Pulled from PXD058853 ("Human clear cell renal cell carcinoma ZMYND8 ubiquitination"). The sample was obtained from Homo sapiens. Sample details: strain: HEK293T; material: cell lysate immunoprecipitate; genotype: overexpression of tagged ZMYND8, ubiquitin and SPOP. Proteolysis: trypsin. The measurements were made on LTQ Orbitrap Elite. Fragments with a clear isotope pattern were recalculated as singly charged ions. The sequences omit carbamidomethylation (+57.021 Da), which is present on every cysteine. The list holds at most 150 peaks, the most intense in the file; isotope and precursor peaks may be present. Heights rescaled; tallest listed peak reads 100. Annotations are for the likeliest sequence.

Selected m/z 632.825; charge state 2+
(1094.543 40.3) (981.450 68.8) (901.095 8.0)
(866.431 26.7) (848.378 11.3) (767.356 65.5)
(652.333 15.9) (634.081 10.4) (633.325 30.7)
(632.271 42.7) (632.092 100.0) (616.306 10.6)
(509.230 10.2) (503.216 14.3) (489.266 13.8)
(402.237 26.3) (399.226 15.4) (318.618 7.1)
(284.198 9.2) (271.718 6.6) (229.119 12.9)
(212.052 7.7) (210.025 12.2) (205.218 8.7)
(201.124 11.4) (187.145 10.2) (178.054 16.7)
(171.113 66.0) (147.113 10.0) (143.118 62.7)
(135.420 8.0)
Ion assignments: {"147.113": "y_1 +K", "402.237": "y_4 +PTG", "489.266": "y_5 +S", "652.333": "y_6 +Y", "767.356": "y_7 +D", "866.431": "y_8 +V", "981.450": "y_9 +D", "1094.543": "y_10 +L", "171.113": "b_2 +AV", "284.198": "b_3 +L", "399.226": "b_4 +D", "143.118": "a_2", "201.124": "int LD-CO", "229.119": "int LD"}
Candidate peptides: {"AVLDVDYSPTGK": "99%"}
Modifications: none; Calculated mass: 1263.6347 Da; Matched intensity: 59%; From protein: DDB1- and CUL4-associated factor 13 (DCAF13, Q9NV06); Residues: 284-295; Taxon: Homo sapiens